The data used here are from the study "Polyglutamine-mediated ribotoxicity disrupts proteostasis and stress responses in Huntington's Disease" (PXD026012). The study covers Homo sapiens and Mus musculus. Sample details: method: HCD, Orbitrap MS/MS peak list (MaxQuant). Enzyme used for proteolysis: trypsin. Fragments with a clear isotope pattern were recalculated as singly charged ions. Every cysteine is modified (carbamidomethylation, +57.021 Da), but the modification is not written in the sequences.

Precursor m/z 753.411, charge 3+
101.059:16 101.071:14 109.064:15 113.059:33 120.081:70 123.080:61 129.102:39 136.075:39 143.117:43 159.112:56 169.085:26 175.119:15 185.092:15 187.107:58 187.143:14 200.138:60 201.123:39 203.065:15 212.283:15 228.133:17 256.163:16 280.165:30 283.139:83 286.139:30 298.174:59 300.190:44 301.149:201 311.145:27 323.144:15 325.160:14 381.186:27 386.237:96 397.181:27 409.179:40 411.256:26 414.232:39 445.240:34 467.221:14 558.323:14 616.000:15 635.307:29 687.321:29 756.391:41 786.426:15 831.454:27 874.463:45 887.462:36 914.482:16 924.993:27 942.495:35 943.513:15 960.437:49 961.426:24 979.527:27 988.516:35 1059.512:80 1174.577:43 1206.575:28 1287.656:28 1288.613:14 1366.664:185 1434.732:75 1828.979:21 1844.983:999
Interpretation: none found
Observed mass: 2257.211 Da